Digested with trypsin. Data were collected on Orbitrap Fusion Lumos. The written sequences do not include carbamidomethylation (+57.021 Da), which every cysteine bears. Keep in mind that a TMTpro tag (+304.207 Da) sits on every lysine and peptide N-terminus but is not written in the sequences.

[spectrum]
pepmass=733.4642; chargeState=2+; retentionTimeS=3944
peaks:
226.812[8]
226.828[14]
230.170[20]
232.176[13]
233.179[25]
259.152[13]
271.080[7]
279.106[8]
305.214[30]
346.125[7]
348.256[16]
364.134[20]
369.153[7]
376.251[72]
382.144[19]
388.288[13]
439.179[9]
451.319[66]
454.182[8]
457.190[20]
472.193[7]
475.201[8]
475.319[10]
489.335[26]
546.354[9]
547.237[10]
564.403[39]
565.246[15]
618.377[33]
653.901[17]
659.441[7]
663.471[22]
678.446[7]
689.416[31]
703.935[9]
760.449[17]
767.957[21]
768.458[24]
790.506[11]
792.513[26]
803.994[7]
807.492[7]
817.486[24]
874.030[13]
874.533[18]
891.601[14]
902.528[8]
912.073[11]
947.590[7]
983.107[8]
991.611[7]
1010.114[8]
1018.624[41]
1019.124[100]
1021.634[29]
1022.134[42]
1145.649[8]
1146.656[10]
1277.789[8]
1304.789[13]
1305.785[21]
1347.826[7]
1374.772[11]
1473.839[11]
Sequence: AVAIENLK
Confidence in the match: near certain
Runners-up: none close
Calculated mass: 1464.9161 Da
Precursor mass error: -1.5 ppm
Matched intensity: 25%
Backbone bonds with an ion: 7 of 7
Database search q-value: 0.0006
Measured neutral mass: 1464.914 Da
Assigned peaks: 451.32 (y1) | 564.40 (y2) | 678.45 (y3) | 807.49 (y4) | 991.61 (y6) | 376.25 (b1) | 475.32 (b2) | 546.35 (b3) | 659.44 (b4) | 902.53 (b6) | 348.26 (a1) | 874.53 (a6) | 305.21 (intact tag)
Likely co-fragmented peptide: AIEAAGGKVEVIK (3+), giving 489.34 (b2) | 618.38 (b3) | 663.47 (y3) | 689.42 (b4) | 760.45 (b5) | 792.51 (y4)